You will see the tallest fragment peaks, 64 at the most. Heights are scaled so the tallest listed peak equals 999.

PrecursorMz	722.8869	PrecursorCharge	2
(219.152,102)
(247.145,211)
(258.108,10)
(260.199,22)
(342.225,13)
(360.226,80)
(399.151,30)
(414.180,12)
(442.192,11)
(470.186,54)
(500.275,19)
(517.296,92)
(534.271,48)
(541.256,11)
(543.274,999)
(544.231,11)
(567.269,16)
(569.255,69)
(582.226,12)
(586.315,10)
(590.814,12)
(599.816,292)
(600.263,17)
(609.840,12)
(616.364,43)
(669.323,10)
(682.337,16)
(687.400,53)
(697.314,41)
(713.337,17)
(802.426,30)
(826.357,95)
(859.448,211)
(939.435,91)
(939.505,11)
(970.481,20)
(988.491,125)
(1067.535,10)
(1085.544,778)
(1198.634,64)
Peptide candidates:
1. VFLPEGDAVQEIK (prob. 99%)
Chemical formula: C66H105N15O21; Theoretical neutral mass: 1443.7609 Da; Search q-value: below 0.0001; Neutral mass: 1443.759 Da; Stretches of unproven order: V1-F2, Q10-K13
Peak identities:
517.296	y4
616.364	y5
687.400	y6
802.426	y7
859.448	y8
988.491	y9
1085.544	y10
543.274	y10(2+)
1198.634	y11
599.816	y11(2+)
247.145	b2
360.226	b3
586.315	b5
500.275	y4-17
970.481	y9-18
1067.535	y10-18
534.271	y10-18(2+)
590.814	y11-18(2+)
258.108	int QE
399.151	int PEGD
470.186	int PEGDA
569.255	int PEGDAV

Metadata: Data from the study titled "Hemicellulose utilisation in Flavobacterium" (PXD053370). Species of origin: Flavobacterium sp. F52. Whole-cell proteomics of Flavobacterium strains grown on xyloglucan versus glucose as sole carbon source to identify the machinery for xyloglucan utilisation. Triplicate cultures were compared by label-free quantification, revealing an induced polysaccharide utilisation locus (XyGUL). Recorded for this sample: strain: DSM2064 (UW101); material: whole cells; medium: minimal A medium with xyloglucan. Digestion was done with trypsin. The instrument used was Orbitrap Fusion.